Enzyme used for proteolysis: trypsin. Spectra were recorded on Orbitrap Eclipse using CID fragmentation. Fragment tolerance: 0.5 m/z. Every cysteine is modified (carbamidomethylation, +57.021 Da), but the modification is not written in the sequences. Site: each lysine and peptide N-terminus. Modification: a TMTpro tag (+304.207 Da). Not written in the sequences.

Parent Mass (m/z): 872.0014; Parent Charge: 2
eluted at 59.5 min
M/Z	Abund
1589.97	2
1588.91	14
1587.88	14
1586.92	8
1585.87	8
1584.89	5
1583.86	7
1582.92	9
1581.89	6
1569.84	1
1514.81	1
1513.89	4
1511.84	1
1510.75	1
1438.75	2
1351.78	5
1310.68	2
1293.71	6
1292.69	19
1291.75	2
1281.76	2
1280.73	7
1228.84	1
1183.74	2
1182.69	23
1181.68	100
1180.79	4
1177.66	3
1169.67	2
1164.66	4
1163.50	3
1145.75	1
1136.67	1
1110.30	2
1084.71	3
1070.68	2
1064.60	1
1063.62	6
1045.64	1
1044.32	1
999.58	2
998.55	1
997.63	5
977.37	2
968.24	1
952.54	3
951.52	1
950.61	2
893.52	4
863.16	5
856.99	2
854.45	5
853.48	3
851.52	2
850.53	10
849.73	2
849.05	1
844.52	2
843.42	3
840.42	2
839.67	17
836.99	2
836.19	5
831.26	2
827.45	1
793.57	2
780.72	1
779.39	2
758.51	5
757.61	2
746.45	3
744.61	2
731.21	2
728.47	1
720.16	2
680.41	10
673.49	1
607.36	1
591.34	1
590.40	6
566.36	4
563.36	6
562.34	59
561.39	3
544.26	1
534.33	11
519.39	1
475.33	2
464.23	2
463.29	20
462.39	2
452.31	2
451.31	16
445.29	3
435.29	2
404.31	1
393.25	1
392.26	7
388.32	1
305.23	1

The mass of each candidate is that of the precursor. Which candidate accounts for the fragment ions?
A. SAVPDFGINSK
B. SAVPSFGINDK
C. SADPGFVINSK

(B)

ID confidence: 99%
Fragment assignments: y_8 (1181.68), b_3 (562.34), y_8+i (1182.69), b_2 (463.29), b_10 (1292.69), y_1 (451.31), a_3 (534.33), y_5 (850.53), y_3 (680.41), b_1 (392.26), y_9 (1280.73), b_10+i (1293.71), b_3+i (563.36), b_8 (1063.62), y_6 (997.63), y_10 (1351.78), precursor-H2O²⁺ (863.16), y_2 (566.36), y_8-NH3 (1164.66), b_6 (893.52), b_5 (746.45), b_9 (1177.66), y_7 (1084.71), b_2-H2O (445.29), y_4 (793.57), a_2 (435.29), b_2+i (464.23), b_7 (950.61), y_5+i (851.52), y_1+i (452.31), y_9+i (1281.76), b_7+i (951.52), y_6+i (998.55), b_1+i (393.25), b_8+i (1064.60)